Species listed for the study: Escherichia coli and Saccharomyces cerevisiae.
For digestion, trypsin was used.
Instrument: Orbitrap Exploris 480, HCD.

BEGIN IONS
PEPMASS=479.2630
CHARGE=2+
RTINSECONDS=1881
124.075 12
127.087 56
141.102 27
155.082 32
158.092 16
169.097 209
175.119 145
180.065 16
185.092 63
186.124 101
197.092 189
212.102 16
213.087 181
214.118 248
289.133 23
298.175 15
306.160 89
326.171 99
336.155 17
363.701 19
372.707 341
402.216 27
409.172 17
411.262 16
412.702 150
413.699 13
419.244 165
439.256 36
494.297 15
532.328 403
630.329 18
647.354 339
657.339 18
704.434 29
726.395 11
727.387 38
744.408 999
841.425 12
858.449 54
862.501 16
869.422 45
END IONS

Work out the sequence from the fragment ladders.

In neutral form, the 2+ precursor at m/z 479.2630 has a mass of 956.511 Da.

y ladder (C-terminus first), start = water + proton (19.018):
y1 175.119: +156.101 = R
y2 306.160: +131.041 = M
y3 419.244: +113.084 = L/I
y4 532.328: +113.084 = L/I
y5 647.354: +115.026 = D
y6 744.408: +97.054 = P
y7 858.449: +114.041 = N
From the last y ion to the intact peptide (MH+): 99.07 = V

The matching sequence is VNPDILMR, which has a calculated mass of 956.511 Da. The steps do not tell L from I, so the letters chosen there are not shown by the ladders.

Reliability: confident, 99%
What each peak is: y1-NH3+ = 158.092, y1+ = 175.119, int PD-CO = 185.092, a2+ = 186.124, b2-NH3+ = 197.092, int NP = 212.102, int PD = 213.087, b2+ = 214.118, y2-NH3+ = 289.133, y2+ = 306.160, int PDI = 326.171, y6-H2O++ = 363.701, y6++ = 372.707, y3-NH3+ = 402.216, b4-NH3+ = 409.172, y3+ = 419.244, int PDIL = 439.256, y4+ = 532.328, y5-NH3+ = 630.329, y5+ = 647.354, y6-H2O+ = 726.395, y6-NH3+ = 727.387, y6+ = 744.408, y7-NH3+ = 841.425, y7+ = 858.449